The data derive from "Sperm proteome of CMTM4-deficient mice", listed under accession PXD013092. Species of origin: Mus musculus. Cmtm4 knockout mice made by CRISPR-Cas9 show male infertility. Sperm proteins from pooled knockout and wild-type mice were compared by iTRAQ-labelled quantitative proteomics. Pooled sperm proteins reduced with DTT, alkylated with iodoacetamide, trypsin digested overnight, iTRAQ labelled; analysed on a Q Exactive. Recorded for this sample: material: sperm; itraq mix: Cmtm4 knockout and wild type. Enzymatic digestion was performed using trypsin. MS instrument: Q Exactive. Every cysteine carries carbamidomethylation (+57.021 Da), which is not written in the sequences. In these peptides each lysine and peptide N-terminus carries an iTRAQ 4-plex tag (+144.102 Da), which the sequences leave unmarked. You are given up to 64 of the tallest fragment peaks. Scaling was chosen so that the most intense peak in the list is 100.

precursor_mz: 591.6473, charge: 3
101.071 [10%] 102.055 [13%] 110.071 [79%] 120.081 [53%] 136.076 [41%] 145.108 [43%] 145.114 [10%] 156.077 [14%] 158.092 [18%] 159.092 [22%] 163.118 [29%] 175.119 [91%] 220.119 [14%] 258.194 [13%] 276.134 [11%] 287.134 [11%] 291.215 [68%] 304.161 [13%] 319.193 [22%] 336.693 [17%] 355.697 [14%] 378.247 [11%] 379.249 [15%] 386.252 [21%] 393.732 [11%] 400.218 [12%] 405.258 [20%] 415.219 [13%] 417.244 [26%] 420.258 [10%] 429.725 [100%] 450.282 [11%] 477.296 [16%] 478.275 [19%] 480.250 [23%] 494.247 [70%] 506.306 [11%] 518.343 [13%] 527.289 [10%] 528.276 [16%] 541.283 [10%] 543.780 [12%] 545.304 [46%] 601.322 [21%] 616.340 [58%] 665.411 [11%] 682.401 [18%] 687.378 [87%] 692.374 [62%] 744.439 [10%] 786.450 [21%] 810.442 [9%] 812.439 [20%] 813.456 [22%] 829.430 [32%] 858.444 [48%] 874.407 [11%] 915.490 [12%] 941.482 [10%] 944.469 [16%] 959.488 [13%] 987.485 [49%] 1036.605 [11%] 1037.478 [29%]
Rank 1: T[Formyl]RLEADEVAAQLER - 85%
PTMs: formylation on T1
Chemical formula: C71[13C]3H125N22[15N]O27
Calculated mass: 1771.9186 Da
Precursor error: +0.8 ppm
Explained intensity: 48%
Backbone bonds with an ion: 9 of 13
Protein: Outer dense fiber protein 2 (Odf2, A3KGV1)
Protein positions: 553-566
Assigned peaks: 429.725 [b6^2] | 175.119 [y1] | 687.378 [y6] | 494.247 [b7^2] | 616.340 [y5] | 987.485 [b7] | 858.444 [b6] | 545.304 [y4] | 145.108 [intact tag] | 417.244 [y3] | 786.450 [y7] | 158.092 [y1-NH3] | 336.693 [b4^2] | 528.276 [y4-NH3] | 102.055 [E immonium] | 304.161 [y2] | 959.488 [a7] | 543.780 [b8^2] | 915.490 [y8] | 400.218 [y3-NH3] | 287.134 [y2-NH3] | 527.289 [y4-H2O] | 101.071 [Q immonium]